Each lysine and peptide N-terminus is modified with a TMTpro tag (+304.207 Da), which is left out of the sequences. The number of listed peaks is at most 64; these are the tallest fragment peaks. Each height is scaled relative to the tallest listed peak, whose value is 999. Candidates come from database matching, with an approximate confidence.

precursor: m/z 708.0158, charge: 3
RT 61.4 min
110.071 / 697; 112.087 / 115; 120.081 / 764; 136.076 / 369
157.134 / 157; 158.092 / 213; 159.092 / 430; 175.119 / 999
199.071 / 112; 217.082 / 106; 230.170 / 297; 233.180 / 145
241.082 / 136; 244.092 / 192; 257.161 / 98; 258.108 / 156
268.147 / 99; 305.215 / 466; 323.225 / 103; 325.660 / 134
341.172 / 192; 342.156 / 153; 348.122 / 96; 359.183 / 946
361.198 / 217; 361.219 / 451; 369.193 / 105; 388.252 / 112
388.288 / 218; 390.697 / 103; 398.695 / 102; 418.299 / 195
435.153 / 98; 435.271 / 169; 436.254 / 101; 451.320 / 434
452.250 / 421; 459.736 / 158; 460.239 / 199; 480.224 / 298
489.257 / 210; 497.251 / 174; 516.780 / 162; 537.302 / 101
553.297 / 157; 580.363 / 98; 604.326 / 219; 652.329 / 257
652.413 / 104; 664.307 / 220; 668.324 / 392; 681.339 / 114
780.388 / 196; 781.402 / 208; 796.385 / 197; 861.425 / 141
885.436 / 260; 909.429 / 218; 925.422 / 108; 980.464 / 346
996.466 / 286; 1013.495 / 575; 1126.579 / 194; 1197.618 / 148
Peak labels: 112.087: immonium R-NH3, 158.092: y1-NH3, 159.092: immonium W, 175.119: y1, 305.215: whole tag, 361.198: y2, 452.250: b1, 489.257: y3, 553.297: b2, 604.326: b3-CH4SO, 668.324: b3, 796.385: b4, 861.425: b5-CH4SO, 885.436: y6, 925.422: b5, 996.466: b6, 1013.495: y7, 1126.579: y8, 1197.618: y9
Proposed sequence: M(+15.99)TDQEAIQD(-18.01)LWQWR, good
Chemical formula: C88[13C]7H141N23[15N]2O28S | Error: -0.9 ppm | Intensity explained: 37% | Backbone bonds with an ion: 11 of 13 | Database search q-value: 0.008 | Organism: Homo sapiens

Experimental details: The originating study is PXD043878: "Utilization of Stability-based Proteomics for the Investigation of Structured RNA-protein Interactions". This sample is of Homo sapiens origin. Conditions of this sample: strain: LNCaP; material: nuclear lysate. Protease for the digest: trypsin. MS instrument: Orbitrap Exploris 480 | fragmentation: HCD.